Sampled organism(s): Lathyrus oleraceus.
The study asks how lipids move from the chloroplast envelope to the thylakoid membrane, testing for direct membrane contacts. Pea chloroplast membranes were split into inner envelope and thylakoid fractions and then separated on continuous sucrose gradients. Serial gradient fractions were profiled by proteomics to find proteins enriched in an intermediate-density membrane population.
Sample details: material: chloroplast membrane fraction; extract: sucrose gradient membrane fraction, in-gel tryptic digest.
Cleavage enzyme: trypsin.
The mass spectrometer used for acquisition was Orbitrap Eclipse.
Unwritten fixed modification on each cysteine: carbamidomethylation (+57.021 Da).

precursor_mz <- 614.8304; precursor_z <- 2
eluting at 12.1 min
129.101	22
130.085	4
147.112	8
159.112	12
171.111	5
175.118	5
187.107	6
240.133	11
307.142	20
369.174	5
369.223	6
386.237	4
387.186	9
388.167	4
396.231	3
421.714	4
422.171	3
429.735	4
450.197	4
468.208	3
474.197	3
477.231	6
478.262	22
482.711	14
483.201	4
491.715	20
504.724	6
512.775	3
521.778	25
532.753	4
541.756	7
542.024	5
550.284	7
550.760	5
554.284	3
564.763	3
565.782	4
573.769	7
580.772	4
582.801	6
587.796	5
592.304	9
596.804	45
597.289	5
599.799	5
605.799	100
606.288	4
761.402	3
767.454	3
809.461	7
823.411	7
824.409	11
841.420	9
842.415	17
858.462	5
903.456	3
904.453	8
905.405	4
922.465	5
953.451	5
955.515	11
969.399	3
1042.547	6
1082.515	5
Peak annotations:
| m/z | ion |
|---|---|
| 147.112 | y_1 |
| 386.237 | y_4 |
| 858.462 | y_8 |
| 429.735 | y_8²⁺ |
| 955.515 | y_9 |
| 478.262 | y_9²⁺ |
| 1042.547 | y_10 |
| 521.778 | y_10²⁺ |
| 187.107 | b_2 |
| 129.101 | y_1-H2O |
| 130.085 | y_1-NH3 |
| 512.775 | y_10-H2O²⁺ |
| 922.465 | b_9-H2O |
| 159.112 | a_2 |
| 240.133 | PAA internal |
Sequences that fit:
* SVSPSQEKPAAK (probable)
PTMs: none | Chemical formula: C52H89N15O19 | Error: +0.3 ppm | Backbone bonds with an ion: 5 of 11 | Source protein: polyribonucleotide nucleotidyltransferase (KIW84_032907, A0A9D5B2D4) | Residues: 897-908 | Protein's organism: Pisum sativum | Order taken from the database: S1-V2, S5-K8, P9-A11